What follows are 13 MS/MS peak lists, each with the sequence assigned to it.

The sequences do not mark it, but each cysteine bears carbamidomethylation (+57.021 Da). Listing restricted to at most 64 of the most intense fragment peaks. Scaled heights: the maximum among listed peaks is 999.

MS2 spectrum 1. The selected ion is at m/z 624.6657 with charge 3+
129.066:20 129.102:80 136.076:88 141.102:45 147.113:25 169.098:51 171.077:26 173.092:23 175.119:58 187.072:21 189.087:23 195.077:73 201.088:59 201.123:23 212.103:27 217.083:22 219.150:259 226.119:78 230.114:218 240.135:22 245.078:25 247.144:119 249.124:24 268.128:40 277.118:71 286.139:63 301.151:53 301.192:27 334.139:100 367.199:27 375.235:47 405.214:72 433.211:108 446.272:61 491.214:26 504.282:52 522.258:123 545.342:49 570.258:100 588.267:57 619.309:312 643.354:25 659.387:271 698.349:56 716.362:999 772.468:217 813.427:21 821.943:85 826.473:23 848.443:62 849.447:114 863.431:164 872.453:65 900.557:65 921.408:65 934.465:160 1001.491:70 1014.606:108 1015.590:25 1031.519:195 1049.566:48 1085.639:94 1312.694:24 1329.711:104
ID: TQAEIDEANKINVASLR (almost certain)
Mods: none
Matched intensity: 28%
Bond coverage: 12 of 16
Taxon: Verticillium dahliae
Assigned peaks: y1 = 175.119, y3 = 375.235, y4 = 446.272, y5 = 545.342, y6 = 659.387, y7 = 772.468, y8 = 900.557, y9 = 1014.606, y10 = 1085.639, y12 = 1329.711, y15(2+) = 821.943, b2 = 230.114, b3 = 301.151, b16(2+) = 849.447, y12-NH3 = 1312.694, y15-NH3(2+) = 813.427, b2-H2O = 212.103

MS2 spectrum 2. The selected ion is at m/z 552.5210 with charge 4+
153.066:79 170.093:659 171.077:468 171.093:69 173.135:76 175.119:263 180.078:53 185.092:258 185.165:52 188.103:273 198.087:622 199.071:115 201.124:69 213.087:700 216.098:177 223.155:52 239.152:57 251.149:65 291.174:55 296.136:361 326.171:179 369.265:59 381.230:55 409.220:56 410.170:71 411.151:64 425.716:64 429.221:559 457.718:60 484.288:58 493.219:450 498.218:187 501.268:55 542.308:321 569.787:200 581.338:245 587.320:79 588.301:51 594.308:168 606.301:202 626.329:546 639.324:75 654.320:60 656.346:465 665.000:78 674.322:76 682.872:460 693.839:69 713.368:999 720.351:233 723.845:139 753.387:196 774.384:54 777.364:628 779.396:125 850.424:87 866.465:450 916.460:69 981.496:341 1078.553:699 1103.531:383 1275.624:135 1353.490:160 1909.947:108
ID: QSPDLVRPPSTDHGNLGNM(+15.99)R (highly likely)
Mods: oxidation on M19
Matched intensity: 46%
Bond coverage: 7 of 19
Taxon: Verticillium dahliae
Assigned peaks: y1 = 175.119, y4 = 493.219, y5 = 606.301, y6 = 720.351, y7 = 777.364, y8(2+) = 457.718, b2 = 216.098, y2-NH3(2+) = 153.066, y4-CH4SO = 429.221, y5-CH4SO = 542.308, y6-CH4SO = 656.346, y7-CH4SO = 713.368, y8-CH4SO = 850.424, y8-CH4SO(2+) = 425.716, b2-H2O = 198.087, b2-NH3 = 199.071, b4-H2O = 410.170, b4-NH3 = 411.151, b12-H2O = 1275.624, a2 = 188.103, internal-PDL = 326.171, internal-DLVR = 484.288, internal-PPSTD = 498.218, internal-PDLVR = 581.338

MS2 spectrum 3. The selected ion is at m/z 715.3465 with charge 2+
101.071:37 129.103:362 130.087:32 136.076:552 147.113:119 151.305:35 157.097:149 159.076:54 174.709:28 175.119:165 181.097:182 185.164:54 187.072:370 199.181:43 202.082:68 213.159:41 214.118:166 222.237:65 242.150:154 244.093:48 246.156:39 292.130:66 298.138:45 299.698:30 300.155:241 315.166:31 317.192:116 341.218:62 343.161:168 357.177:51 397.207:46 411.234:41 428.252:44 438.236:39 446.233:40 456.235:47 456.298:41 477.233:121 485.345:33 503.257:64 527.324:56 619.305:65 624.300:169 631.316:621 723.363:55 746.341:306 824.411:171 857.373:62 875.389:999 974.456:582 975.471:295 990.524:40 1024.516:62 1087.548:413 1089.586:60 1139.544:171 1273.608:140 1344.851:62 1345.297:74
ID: GVGELVEDGAGEAAR (almost certain)
Mods: none
Matched intensity: 62%
Bond coverage: 12 of 14
Taxon: Verticillium dahliae
Assigned peaks: y1 = 175.119, y2 = 246.156, y3 = 317.192, y4 = 446.233, y5 = 503.257, y7 = 631.316, y8 = 746.341, y9 = 875.389, y10 = 974.456, y11 = 1087.548, y13 = 1273.608, b2 = 157.097, b3 = 214.118, b4 = 343.161, y9-H2O = 857.373, b5-H2O = 438.236, a2 = 129.103, a4 = 315.166, internal-GE-CO = 159.076, internal-LV-CO = 185.164, internal-GE = 187.072, internal-LV = 213.159, internal-DGA = 244.093, internal-GEL = 300.155

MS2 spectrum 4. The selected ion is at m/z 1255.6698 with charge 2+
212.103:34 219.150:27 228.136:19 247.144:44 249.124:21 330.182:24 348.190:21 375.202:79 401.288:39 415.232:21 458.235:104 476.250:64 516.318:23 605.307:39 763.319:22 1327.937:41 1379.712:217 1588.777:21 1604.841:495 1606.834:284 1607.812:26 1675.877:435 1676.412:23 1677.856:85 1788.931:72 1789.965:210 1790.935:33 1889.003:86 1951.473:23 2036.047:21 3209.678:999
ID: FVQTFVLAPQPSGYFVVNDILR (highly likely)
Mods: none
Matched intensity: 39%
Bond coverage: 7 of 21
Assigned peaks: y3 = 401.288, y4 = 516.318, y14 = 1604.841, y15 = 1675.877, b2 = 247.144, b3 = 375.202, b4 = 476.250, b4-H2O = 458.235, b5-H2O = 605.307, a2 = 219.150, internal-VQ = 228.136, internal-TF = 249.124, internal-TFV-H2O = 330.182, internal-TFV = 348.190

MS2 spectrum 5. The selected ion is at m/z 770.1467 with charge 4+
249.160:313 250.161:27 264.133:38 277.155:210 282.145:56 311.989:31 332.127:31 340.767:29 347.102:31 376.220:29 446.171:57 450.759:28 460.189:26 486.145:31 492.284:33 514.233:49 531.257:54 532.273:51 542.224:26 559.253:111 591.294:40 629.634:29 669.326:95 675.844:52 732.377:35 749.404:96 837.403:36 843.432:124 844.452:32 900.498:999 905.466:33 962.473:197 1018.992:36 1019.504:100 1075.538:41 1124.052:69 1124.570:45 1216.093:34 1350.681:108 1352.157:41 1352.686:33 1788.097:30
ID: YIVSSPPSPLSEEDILFQIGHVHEQQK (almost certain)
Mods: none
Matched intensity: 43%
Bond coverage: 13 of 26
Taxon: Verticillium dahliae
Assigned peaks: y4 = 532.273, y5 = 669.326, y7 = 905.466, y8 = 962.473, y11 = 1350.681, y11(2+) = 675.844, y12(2+) = 732.377, y17(2+) = 1018.992, y18(2+) = 1075.538, y19(2+) = 1124.052, y21(2+) = 1216.093, y22(3+) = 843.432, b2 = 277.155, b3 = 376.220, a2 = 249.160, internal-SPP-H2O = 264.133, internal-SPP = 282.145

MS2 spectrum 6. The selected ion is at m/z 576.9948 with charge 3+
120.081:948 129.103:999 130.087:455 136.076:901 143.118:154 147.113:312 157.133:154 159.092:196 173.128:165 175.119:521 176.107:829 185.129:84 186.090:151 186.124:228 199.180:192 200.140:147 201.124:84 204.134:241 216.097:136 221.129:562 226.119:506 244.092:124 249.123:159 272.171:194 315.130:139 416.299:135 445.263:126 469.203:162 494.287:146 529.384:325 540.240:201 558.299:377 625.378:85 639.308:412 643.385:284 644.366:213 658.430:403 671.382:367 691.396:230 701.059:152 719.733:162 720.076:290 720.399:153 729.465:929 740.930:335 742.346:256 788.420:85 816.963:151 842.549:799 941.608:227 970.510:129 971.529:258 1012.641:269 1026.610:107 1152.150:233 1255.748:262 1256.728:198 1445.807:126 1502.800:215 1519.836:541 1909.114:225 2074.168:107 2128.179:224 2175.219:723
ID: FTPQNEAVIAELLKR (almost certain)
Mods: none
Matched intensity: 35%
Bond coverage: 9 of 14
Taxon: Verticillium dahliae
Assigned peaks: y1 = 175.119, y3 = 416.299, y4 = 529.384, y5 = 658.430, y6 = 729.465, y7 = 842.549, y8 = 941.608, y11 = 1255.748, y13(2+) = 740.930, y13(3+) = 494.287, b2 = 249.123, y3-NH3(2+) = 200.140, a2 = 221.129, internal-NEA = 315.130, internal-PQNE = 469.203, internal-PQNEA = 540.240, internal-PQNEAV = 639.308, imm. F = 120.081

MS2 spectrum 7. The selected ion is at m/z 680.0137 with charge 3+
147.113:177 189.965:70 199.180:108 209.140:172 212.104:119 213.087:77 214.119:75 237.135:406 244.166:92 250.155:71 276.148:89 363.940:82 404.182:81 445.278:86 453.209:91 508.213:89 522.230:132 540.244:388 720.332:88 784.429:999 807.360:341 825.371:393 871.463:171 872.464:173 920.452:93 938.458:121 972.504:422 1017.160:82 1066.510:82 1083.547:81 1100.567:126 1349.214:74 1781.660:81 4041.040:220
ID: HVSESPTSLQTSPNQGAGIK (almost certain)
Mods: none
Matched intensity: 80%
Bond coverage: 10 of 19
Assigned peaks: y1 = 147.113, y5 = 445.278, y8 = 784.429, y9 = 871.463, y10 = 972.504, y11 = 1100.567, b2 = 237.135, b4 = 453.209, b5 = 540.244, b8 = 825.371, b9 = 938.458, b10 = 1066.510, y11-NH3 = 1083.547, b5-H2O = 522.230, b7-H2O = 720.332, b8-H2O = 807.360, b8-H2O(2+) = 404.182, b9-H2O = 920.452, a2 = 209.140, internal-PN = 212.104, y9+i = 872.464

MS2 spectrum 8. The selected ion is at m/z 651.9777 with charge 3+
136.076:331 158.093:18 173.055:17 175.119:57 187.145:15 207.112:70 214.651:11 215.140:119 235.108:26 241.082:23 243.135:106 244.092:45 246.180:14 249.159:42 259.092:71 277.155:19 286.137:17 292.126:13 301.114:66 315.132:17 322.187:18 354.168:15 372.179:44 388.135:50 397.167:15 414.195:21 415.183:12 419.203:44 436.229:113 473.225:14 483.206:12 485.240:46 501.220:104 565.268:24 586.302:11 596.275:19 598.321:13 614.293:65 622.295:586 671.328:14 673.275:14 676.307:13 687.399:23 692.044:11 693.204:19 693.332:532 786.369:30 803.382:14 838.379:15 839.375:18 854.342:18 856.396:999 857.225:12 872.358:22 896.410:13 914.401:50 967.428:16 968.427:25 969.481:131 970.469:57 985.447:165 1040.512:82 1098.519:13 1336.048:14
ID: IEEELGDQAIYAGENFR (almost certain)
Mods: none
Matched intensity: 93%
Bond coverage: 14 of 16
Taxon: Verticillium dahliae
Assigned peaks: y1 = 175.119, y2 = 322.187, y3 = 436.229, y4 = 565.268, y5 = 622.295, y6 = 693.332, y7 = 856.396, y8 = 969.481, y8(2+) = 485.240, y9 = 1040.512, b2 = 243.135, b3 = 372.179, b4 = 501.220, b5 = 614.293, b6 = 671.328, b8 = 914.401, b9 = 985.447, b10 = 1098.519, y1-NH3 = 158.093, y3-NH3 = 419.203, y6-NH3 = 676.307, y7-H2O = 838.379, y7-NH3 = 839.375, b3-H2O = 354.168, b4-H2O = 483.206, b8-H2O = 896.410, b9-H2O = 967.428, b9-NH3 = 968.427, a2 = 215.140, a4 = 473.225, internal-GD = 173.055, internal-YA-CO = 207.112, internal-YA = 235.108, internal-EE-H2O = 241.082, internal-DQ = 244.092, internal-IY-CO = 249.159, internal-EE = 259.092, internal-IY = 277.155, internal-LGD = 286.137, internal-YAG = 292.126, internal-GDQ = 301.114, internal-DQA = 315.132, internal-EEE = 388.135, internal-LGDQ = 414.195, internal-ELGD = 415.183, imm. Y = 136.076

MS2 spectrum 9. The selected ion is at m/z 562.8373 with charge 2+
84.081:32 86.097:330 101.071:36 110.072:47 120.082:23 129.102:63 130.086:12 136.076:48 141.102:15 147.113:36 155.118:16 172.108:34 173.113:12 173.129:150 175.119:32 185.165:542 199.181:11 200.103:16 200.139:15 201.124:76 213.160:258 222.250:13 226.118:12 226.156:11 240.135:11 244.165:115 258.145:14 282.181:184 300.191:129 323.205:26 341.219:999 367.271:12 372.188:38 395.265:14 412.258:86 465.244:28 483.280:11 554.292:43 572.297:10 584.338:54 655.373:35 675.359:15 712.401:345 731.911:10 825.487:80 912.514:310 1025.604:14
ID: VLSIGATAAPPK (almost certain)
Mods: none
Matched intensity: 88%
Bond coverage: 10 of 11
Assigned peaks: y1 = 147.113, y2 = 244.165, y3 = 341.219, y4 = 412.258, y6 = 584.338, y7 = 655.373, y8 = 712.401, y9 = 825.487, y10 = 912.514, y11 = 1025.604, b2 = 213.160, b3 = 300.191, y1-H2O = 129.102, y1-NH3 = 130.086, y2-H2O = 226.156, b3-H2O = 282.181, b4-H2O = 395.265, a2 = 185.165, internal-LS-CO = 173.129, internal-LS = 201.124, internal-AAP = 240.135, internal-SIG = 258.145, imm. K-NH3 = 84.081, imm. L/I = 86.097

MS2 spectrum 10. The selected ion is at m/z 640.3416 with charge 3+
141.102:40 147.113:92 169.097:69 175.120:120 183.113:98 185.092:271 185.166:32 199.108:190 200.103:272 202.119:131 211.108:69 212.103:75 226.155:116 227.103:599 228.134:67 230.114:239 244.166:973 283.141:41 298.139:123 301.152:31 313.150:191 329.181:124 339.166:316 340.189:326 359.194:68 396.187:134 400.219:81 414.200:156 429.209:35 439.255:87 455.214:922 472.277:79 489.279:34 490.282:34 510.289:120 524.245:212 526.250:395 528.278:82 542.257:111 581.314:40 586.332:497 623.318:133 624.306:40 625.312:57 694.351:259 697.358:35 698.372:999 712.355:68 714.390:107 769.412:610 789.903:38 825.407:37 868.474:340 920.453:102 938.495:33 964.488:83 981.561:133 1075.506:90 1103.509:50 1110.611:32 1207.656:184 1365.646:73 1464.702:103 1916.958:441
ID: (+42.01)-AAQTQVAPELVAPELDPK (almost certain)
Mods: acetylation on the N-terminus
Matched intensity: 75%
Bond coverage: 14 of 17
Assigned peaks: y1 = 147.113, y2 = 244.166, y3 = 359.194, y4 = 472.277, y6 = 698.372, y7 = 769.412, y8 = 868.474, y9 = 981.561, y10 = 1110.611, y11 = 1207.656, b2 = 185.092, b3 = 313.150, b4 = 414.200, b5 = 542.257, y2-H2O = 226.155, b4-H2O = 396.187, b5-H2O = 524.245, b6-H2O = 623.318, b7-H2O = 694.351, b9-H2O = 920.453, internal-AP-CO = 141.102, internal-AP = 169.097, internal-PE-CO = 199.108, internal-AQ = 200.103, internal-QT-CO = 202.119, internal-QT-H2O = 212.103, internal-PE = 227.103, internal-QV = 228.134, internal-QT = 230.114, internal-AQT-H2O = 283.141, internal-APE = 298.139, internal-AQT = 301.152, internal-TQV = 329.181, internal-PEL = 340.189, internal-TQVA = 400.219, internal-AQTQ = 429.209, internal-PELV = 439.255, internal-PELD = 455.214, internal-PELVA = 510.289

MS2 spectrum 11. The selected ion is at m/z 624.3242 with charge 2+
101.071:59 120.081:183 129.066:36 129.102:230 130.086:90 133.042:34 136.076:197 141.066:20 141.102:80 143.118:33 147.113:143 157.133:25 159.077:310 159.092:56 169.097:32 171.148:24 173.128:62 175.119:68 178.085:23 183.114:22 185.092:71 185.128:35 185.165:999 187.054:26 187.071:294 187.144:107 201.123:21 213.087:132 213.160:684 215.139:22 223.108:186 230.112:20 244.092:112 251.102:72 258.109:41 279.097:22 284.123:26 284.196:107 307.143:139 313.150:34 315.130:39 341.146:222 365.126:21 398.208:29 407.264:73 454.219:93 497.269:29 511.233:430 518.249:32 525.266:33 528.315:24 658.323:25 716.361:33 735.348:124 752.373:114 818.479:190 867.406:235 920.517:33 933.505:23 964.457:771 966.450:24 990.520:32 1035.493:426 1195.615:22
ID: VIAPDQIGFCK (almost certain)
Mods: only the fixed ones
Matched intensity: 71%
Bond coverage: 8 of 10
Assigned peaks: y1 = 147.113, y2 = 307.143, y3 = 454.219, y4 = 511.233, y6 = 752.373, y7 = 867.406, y8 = 964.457, y9 = 1035.493, y9(2+) = 518.249, b2 = 213.160, b3 = 284.196, y1-H2O = 129.102, y1-NH3 = 130.086, y6-NH3 = 735.348, a2 = 185.165, internal-AP-CO = 141.102, internal-IA-CO = 157.133, internal-AP = 169.097, internal-PD-CO = 185.092, internal-IA = 185.128, internal-PD = 213.087, internal-DQ = 244.092, internal-APD = 284.123, internal-PDQ = 341.146, internal-GFC = 365.126, internal-PDQIGF = 658.323, imm. Q = 101.071, imm. F = 120.081, imm. C(cam) = 133.042

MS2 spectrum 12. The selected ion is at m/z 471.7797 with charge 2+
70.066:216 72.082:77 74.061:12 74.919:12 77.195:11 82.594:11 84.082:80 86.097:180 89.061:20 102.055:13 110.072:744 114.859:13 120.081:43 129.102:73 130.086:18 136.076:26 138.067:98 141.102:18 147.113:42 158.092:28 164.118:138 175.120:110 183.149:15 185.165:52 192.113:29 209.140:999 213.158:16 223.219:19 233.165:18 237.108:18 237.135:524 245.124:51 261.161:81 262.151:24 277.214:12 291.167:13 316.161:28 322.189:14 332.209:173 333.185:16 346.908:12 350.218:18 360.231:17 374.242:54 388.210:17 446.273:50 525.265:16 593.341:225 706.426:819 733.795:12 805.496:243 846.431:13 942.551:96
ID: HVLFLASR (almost certain)
Mods: none
Matched intensity: 83%
Bond coverage: 7 of 7
Taxon: Verticillium dahliae
Assigned peaks: y1 = 175.120, y2 = 262.151, y3 = 333.185, y4 = 446.273, y5 = 593.341, y6 = 706.426, y7 = 805.496, b2 = 237.135, b3 = 350.218, y1-NH3 = 158.092, y2-NH3 = 245.124, y3-NH3 = 316.161, b3-H2O = 332.209, a2 = 209.140, precursor = 942.551, internal-VL-CO = 185.165, internal-VL = 213.158, internal-LF-CO = 233.165, internal-LF = 261.161, internal-VLF = 360.231, internal-LFL = 374.242, imm. V = 72.082, imm. L/I = 86.097, imm. H = 110.072, imm. F = 120.081

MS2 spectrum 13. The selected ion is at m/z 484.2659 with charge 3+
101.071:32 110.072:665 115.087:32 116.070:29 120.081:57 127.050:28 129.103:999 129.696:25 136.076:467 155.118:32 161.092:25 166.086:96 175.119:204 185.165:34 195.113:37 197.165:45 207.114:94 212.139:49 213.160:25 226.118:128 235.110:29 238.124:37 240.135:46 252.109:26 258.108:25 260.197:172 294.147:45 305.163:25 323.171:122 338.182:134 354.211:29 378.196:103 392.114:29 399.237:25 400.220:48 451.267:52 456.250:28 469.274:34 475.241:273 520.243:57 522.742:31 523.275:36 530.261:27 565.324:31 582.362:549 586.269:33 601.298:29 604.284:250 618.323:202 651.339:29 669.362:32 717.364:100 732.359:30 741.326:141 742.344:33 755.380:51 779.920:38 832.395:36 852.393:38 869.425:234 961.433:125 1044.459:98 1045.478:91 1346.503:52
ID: KGVDFAHNPPQKL (highly likely)
Mods: none
Matched intensity: 36%
Bond coverage: 5 of 12
Assigned peaks: y2 = 260.197, y5 = 582.362, b4 = 400.220, b6 = 618.323, b7 = 755.380, b7(2+) = 378.196, b8 = 869.425, b5-NH3 = 530.261, b6-NH3 = 601.298, b8-NH3 = 852.393, b12-H2O(2+) = 651.339, internal-PPQ = 323.171, internal-PQK = 354.211, internal-PPQK = 451.267, imm. Q = 101.071, imm. H = 110.072, imm. F = 120.081

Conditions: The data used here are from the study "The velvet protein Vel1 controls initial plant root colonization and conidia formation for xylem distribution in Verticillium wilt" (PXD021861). Biological source: Verticillium dahliae JR2. The enzyme used for digestion was trypsin. The peptides were measured on Q Exactive HF. Fragment peaks have been charge-reduced to 1+ wherever their charge could be determined.